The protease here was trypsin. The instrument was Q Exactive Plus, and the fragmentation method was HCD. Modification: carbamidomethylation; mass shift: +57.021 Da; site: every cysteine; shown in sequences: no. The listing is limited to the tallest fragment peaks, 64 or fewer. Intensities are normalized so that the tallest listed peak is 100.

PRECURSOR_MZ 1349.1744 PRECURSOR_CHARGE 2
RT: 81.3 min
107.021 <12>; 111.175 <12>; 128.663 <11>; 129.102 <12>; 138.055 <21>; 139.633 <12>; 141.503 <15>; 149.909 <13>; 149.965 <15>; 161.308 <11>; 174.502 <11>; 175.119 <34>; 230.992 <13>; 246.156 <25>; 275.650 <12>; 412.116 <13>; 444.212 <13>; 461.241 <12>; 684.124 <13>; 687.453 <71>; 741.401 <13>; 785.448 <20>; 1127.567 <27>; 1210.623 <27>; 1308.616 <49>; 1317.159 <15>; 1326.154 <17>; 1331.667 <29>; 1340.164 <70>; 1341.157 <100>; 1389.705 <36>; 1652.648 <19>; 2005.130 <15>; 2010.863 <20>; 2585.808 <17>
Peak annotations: 175.119 = y(1) +R | 246.156 = y(2) +A | 687.453 = y(6) | 1389.705 = y(12) | 1127.567 = y(20)²⁺ | 444.212 = b(4) | 741.401 = b(7) +IIA | 1308.616 = b(12) | 2010.863 = b(18) | 785.448 = y(7)-NH3 | 1340.164 = p-H2O²⁺
Best candidate: SLQDIIAILGMDELSEEDKLTVAR and a calcium ion in place of two protons (+37.947 Da), position not fixed by the fragments, 40%